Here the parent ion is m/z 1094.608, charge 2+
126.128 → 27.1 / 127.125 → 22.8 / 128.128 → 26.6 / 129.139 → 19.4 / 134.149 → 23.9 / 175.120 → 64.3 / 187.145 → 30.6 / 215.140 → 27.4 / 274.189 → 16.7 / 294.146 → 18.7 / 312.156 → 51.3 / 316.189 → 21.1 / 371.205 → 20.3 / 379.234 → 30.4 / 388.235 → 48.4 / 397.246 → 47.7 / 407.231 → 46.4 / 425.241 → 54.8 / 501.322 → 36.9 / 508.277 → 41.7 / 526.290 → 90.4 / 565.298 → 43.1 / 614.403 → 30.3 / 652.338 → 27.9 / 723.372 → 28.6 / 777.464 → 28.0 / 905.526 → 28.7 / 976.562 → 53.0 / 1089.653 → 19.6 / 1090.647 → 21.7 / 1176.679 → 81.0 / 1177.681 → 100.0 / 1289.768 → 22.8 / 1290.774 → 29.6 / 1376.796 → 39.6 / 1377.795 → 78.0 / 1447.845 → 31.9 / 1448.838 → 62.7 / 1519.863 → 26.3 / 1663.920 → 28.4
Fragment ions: 175.12 (y1), 187.15 (internal TI-CO), 215.14 (internal TI), 274.19 (y2), 294.15 (b3-H2O), 312.16 (b3), 316.19 (internal TIT), 371.21 (y3-NH3), 388.24 (y3), 397.25 (a4), 407.23 (b4-H2O), 425.24 (b4), 501.32 (y4), 508.28 (b5-H2O), 526.29 (b5), 565.30 (b6-H2O), 614.40 (y5), 652.34 (b7-H2O), 723.37 (b8-H2O), 777.46 (y6), 905.53 (y7), 976.56 (y8), 1089.65 (y9), 1090.65 (y9 isotope), 1176.68 (y10), 1177.68 (y10 isotope), 1289.77 (y11), 1290.77 (y11 isotope), 1376.80 (y12), 1447.85 (y13)
Proposed peptide: Q(-17.03)VTITGSAASISLAQYLINVR
Est. probability: 70%

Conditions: Biological source: Mus musculus. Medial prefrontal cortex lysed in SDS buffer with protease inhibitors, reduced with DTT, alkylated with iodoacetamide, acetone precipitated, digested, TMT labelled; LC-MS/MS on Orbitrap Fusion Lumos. Sample details: material: medial prefrontal cortex. The digestion used trypsin. Measured on Orbitrap Fusion Lumos.